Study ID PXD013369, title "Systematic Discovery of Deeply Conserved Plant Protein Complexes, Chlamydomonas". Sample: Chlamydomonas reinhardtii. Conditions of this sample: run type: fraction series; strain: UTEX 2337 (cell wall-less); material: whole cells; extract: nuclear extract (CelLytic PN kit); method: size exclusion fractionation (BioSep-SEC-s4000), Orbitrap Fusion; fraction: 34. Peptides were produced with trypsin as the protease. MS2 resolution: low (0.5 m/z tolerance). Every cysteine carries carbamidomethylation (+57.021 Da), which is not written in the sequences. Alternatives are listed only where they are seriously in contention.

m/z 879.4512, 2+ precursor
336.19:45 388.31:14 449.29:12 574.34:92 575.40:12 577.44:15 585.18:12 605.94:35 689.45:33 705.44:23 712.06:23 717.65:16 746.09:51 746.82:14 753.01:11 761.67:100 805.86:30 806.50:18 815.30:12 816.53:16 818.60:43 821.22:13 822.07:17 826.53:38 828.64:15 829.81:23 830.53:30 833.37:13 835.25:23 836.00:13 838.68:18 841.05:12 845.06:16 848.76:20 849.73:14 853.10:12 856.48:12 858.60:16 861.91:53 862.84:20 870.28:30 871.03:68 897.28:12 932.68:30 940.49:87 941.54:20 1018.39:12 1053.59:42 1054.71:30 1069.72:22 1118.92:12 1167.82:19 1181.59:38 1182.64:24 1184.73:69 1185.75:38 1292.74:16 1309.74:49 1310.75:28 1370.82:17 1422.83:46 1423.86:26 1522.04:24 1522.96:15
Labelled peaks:
388.31	y3 +VNR
574.34	y5 +GE
689.45	y6 +D
826.53	y7 +H
940.49	y8 +N
1053.59	y9 +I
1181.59	y10 +Q
1309.74	y11 +Q
1422.83	y12 +I
712.06	y12^2
761.67	y13^2 +V
336.19	b3 +VHV
449.29	b4 +I
577.44	b5 +Q
705.44	b6 +Q
818.60	b7 +I
932.68	b8 +N
1069.72	b9 +H
1184.73	b10 +D
1370.82	b12 +GE
1292.74	y11-17
870.28	precursor-18^2
575.40	y5 isotope
941.54	y8 isotope
1054.71	y9 isotope
1182.64	y10 isotope
1185.75	b10 isotope
1310.75	y11 isotope
1423.86	y12 isotope
Candidate peptides:
  VHVIQQINHDGEVNR: 99%
Modified residues: none; Elemental formula: C74H120N26O24; Calculated mass: 1756.8969 Da; Mass error: -5.1 ppm; Backbone bonds with an ion: 10 of 14; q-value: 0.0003; Source protein: Histone-binding protein RBBP4-like N-terminal domain-containing protein (CHLRE_12g523200v5, A8J5R1); Position in protein: 116-130; Precursor neutral mass: 1756.888 Da